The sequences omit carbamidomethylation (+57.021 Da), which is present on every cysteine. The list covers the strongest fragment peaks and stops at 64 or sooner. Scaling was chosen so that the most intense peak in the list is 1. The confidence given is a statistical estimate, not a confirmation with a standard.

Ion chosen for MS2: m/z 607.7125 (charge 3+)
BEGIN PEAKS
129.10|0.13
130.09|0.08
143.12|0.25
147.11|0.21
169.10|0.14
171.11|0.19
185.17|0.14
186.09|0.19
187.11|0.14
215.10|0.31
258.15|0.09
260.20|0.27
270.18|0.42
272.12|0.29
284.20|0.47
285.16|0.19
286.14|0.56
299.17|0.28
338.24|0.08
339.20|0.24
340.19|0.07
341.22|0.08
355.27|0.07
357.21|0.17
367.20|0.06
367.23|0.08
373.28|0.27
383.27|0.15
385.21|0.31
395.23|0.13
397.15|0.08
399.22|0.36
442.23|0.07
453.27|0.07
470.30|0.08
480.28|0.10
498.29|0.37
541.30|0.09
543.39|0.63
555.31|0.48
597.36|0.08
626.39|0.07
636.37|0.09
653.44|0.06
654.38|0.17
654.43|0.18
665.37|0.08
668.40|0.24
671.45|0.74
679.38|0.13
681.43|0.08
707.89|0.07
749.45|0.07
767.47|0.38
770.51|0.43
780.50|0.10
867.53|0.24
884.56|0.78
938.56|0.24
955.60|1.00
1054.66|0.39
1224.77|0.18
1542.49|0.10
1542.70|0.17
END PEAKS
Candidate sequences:
1. VDGLLVGIVANVQGLLLK	99%
Modified residues: none
Molecular formula: C84H149N21O23
Precursor error: +1.2 ppm
Matched intensity: 81%
Cleavages seen: 15 of 17
Observed mass: 1820.116 Da
Order taken from the database: V1-D2, G14-L15
Annotated peaks:
mz,ion
147.11,y1
260.20,y2
373.28,y3
543.39,y5
671.45,y6
770.51,y7
884.56,y8
955.60,y9
1054.66,y10
1224.77,y12
215.10,b2
272.12,b3
385.21,b4
498.29,b5
597.36,b6
654.38,b7
767.47,b8
129.10,y1-H2O
130.09,y1-NH3
355.27,y3-H2O
654.43,y6-NH3
867.53,y8-NH3
938.56,y9-NH3
367.20,b4-H2O
480.28,b5-H2O
636.37,b7-H2O
749.45,b8-H2O
187.11,a2
357.21,a4
470.30,a5
626.39,a7
143.12,internal-GL-CO
171.11,internal-GL
186.09,internal-AN
270.18,internal-LVG
284.20,internal-GLL
285.16,internal-VAN
286.14,internal-DGL
299.17,internal-QGL
341.22,internal-GIVA
383.27,internal-GLLV
399.22,internal-DGLL

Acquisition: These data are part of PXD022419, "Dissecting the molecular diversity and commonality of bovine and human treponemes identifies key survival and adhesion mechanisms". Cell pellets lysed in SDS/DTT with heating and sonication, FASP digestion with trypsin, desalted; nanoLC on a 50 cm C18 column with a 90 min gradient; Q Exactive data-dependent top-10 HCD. The sample: organism: Treponema phagedenis; material: cell pellet. Proteins were cut into peptides with trypsin. The mass spectrometer was Q Exactive.